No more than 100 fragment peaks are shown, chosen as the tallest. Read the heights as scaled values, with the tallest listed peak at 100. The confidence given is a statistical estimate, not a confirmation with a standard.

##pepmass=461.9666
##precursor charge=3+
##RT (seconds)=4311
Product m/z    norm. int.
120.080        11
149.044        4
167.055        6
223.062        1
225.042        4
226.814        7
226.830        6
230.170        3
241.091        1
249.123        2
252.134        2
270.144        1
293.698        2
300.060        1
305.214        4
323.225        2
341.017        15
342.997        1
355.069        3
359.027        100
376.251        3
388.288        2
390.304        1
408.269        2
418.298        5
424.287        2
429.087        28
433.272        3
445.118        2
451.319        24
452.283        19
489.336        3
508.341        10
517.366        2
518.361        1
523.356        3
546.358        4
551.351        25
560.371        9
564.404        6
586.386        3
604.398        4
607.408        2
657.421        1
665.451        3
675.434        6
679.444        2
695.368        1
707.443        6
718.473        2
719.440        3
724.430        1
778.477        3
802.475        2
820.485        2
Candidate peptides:
#1 [+304.2071]-FVPATLK[+304.2071] (0.95)
Modified residues: a TMTpro tag on the N-terminus and a TMTpro tag on K7; Formula: C54[13C]14H112N10[15N]4O15; Calculated mass: 1382.8783 Da; Precursor mass error: -0.2 ppm; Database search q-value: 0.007; Precursor neutral mass: 1382.878 Da
Labelled peaks: 120.080 Imm-F, 252.134 PAT-18 internal, 270.144 PAT internal, 305.214 tag ion, 408.269 y5-18^2, 424.287 a1, 451.319 y1, 452.283 b1, 523.356 a2, 551.351 b2, 564.404 y2, 665.451 y3, 718.473 y4-18, 719.440 b4, 802.475 b5-18, 820.485 b5

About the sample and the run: Peptides were generated by digestion with trypsin. Acquired on Orbitrap Fusion Lumos.